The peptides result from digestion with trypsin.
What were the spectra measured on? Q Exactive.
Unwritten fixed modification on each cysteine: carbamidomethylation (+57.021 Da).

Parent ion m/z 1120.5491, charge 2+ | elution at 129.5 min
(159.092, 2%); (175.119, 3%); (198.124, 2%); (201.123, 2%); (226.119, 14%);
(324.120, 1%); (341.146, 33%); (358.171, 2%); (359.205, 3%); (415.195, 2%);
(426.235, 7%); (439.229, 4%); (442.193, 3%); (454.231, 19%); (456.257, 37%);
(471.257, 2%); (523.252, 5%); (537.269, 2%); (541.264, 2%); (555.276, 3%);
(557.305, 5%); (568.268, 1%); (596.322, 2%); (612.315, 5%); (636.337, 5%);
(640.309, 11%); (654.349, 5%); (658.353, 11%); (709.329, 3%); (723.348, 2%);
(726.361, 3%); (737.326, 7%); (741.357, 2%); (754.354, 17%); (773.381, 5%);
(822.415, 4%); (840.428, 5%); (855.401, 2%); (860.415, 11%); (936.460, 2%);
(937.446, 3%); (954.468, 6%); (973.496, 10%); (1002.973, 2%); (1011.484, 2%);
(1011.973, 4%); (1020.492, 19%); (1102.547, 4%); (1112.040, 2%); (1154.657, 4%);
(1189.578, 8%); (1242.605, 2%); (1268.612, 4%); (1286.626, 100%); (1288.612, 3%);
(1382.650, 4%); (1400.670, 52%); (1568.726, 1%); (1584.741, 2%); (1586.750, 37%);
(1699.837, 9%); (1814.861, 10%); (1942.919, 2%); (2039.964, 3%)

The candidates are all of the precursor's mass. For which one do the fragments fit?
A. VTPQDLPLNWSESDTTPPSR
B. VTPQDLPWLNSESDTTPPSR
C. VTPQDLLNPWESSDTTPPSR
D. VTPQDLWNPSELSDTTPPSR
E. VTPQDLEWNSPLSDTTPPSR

D: VTPQDLWNPSELSDTTPPSR.

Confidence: very high, 99%
What each peak is:
* 159.092 = Imm-W
* 175.119 = y1
* 198.124 = int. PQ-28
* 201.123 = b2
* 226.119 = int. PQ
* 341.146 = int. PQD
* 359.205 = y3
* 426.235 = b4
* 439.229 = y4-17
* 442.193 = int. TPQD
* 454.231 = int. PQDL
* 456.257 = y4
* 523.252 = b5-18
* 541.264 = b5
* 557.305 = y5
* 636.337 = b6-18
* 640.309 = int. PQDLW
* 654.349 = b6
* 658.353 = y6
* 754.354 = int. PQDLWN
* 773.381 = y7
* 822.415 = b7-18
* 840.428 = b7
* 860.415 = y8
* 936.460 = b8-18
* 937.446 = b8-17
* 954.468 = b8
* 973.496 = y9
* 1011.484 = y18-18^2+
* 1011.973 = y18-17^2+
* 1020.492 = y18^2+
* 1102.547 = y10
* 1112.040 = prec-17^2+
* 1189.578 = y11
* 1268.612 = y12-18
* 1286.626 = y12
* 1382.650 = y13-18
* 1400.670 = y13
* 1568.726 = y14-18
* 1586.750 = y14
* 1699.837 = y15
* 1814.861 = y16
* 1942.919 = y17
* 2039.964 = y18